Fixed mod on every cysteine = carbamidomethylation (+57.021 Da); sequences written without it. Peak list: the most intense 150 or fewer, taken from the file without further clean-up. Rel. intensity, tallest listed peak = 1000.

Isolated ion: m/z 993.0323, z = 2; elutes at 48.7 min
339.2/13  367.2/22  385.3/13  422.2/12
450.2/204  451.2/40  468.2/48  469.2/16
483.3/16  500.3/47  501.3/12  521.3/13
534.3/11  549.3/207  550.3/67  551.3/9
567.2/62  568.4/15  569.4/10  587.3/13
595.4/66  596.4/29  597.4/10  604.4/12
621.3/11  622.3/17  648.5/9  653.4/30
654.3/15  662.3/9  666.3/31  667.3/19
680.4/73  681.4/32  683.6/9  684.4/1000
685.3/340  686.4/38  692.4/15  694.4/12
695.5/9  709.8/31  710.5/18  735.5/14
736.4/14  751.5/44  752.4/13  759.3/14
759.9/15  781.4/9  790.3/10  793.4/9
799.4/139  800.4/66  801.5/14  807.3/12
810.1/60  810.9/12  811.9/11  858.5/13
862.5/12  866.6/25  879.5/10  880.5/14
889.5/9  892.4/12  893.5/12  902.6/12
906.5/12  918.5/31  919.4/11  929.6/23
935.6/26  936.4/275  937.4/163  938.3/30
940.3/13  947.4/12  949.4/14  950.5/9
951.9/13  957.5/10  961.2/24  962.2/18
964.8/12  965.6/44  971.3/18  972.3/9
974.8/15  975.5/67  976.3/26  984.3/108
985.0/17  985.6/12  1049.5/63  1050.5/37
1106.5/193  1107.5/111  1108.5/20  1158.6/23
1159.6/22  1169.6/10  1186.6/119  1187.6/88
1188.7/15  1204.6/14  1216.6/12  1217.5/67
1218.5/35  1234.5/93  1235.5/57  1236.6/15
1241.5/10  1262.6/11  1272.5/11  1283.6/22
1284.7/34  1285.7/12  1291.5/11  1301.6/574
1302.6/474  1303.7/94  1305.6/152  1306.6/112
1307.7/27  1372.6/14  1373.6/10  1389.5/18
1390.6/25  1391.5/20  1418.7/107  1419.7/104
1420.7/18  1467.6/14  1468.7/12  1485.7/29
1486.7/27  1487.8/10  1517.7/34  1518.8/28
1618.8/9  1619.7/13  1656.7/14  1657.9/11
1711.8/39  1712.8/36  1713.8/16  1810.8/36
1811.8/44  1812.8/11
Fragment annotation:
ion	m/z
y4	500.3
y6 +PS	684.4
y7 +D	799.4
y10 +GLH	1106.5
y11 +Q	1234.5
y12 +A	1305.6
y12²⁺	653.4
y13 +L	1418.7
y13²⁺	709.8
y14 +V	1517.7
y16²⁺ +LT	866.6
b4	367.2
b5 +T	468.2
b6 +V	567.2
b7 +L	680.4
b8 +A	751.5
b12	1186.6
b13 +D	1301.6
b15 +PS	1485.7
b17 +PE	1711.8
b18 +V	1810.8
y6-H2O	666.3
y11-NH3	1217.5
b5-H2O	450.2
b6-H2O	549.3
b10-H2O	918.5
b13-H2O	1283.6
b13-NH3	1284.7
a12	1158.6
b10 or y8	936.4
b5 isotope	469.2
y4 isotope	501.3
b6 isotope	568.4
b7 isotope	681.4
y6 isotope	685.3
b8 isotope	752.4
y7 isotope	800.4
y10 isotope	1107.5
b12 isotope	1187.6
y11-NH3 isotope	1218.5
y11 isotope	1235.5
b13-NH3 isotope	1285.7
b13 isotope	1302.6
y12 isotope	1306.6
y13 isotope	1419.7
b15 isotope	1486.7
y14 isotope	1518.8
b17 isotope	1712.8
b18 isotope	1811.8
Best match: (pyro)-QAALTVLAQGLHDPSPEVR (confidence 0.99)
Modifications: cyclisation to pyroglutamate on the N-terminus
Elemental formula: C87H141N25O28
Precursor mass error: +6.2 ppm
Matched intensity: 72%
Cleavages seen: 12 of 18
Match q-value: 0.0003
Neutral mass: 1984.050 Da
Residues whose order the peaks leave open: Q1-A3, G10-H12, P14-S15, P16-E17

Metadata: How were the spectra acquired? On Orbitrap Fusion ETD, using CID. Expect fragment mass errors of up to 0.5 m/z. Source: synthetic peptides.